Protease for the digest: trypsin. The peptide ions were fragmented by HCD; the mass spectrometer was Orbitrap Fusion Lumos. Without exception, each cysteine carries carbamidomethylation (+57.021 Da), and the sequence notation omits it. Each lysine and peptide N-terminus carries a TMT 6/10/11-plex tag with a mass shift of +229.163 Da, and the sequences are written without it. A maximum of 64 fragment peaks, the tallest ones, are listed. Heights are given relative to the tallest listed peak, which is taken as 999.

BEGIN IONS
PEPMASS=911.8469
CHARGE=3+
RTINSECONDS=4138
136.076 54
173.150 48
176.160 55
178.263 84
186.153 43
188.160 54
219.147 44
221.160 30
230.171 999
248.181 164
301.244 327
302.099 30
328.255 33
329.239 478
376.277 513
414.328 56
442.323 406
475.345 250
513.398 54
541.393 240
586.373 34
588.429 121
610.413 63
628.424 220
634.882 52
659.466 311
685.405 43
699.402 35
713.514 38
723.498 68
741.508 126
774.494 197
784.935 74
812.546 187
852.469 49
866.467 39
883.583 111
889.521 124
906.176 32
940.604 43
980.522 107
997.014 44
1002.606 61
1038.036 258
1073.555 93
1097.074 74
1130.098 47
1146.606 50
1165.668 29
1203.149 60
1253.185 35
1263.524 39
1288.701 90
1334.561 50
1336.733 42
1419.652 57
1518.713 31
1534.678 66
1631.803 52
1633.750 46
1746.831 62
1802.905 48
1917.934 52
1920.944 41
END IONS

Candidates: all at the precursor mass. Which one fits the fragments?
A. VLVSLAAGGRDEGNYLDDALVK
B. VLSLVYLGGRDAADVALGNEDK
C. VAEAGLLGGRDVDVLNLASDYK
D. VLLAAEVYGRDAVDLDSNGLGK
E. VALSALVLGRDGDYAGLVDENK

Choice A, VLVSLAAGGRDEGNYLDDALVK. Matched b and y ion counts: 29 for A, 7 for B, 3 for C, 5 for D and 4 for E.

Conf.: almost certain, 99%
Peak assignments:
ion	m/z
imm(Y)	136.076
tag ion	230.171
a1	301.244
internal-DEG	302.099
b1	329.239
y1	376.277
a2	414.328
b2	442.323
y2	475.345
a3	513.398
b3	541.393
y3	588.429
b4-H2O	610.413
b4	628.424
b11^2	634.882
y4	659.466
b12^2	699.402
a5	713.514
b5-H2O	723.498
b5	741.508
y5	774.494
b14^2	784.935
b6	812.546
b15^2	866.467
b7	883.583
y6	889.521
precursor-NH3^3	906.176
b8	940.604
b17^2	980.522
y17^2	997.014
y7	1002.606
b18^2	1038.036
b19^2	1073.555
y19^2	1097.074
b20^2	1130.098
y20^2	1146.606
y8	1165.668
y21^2	1203.149
y10	1336.733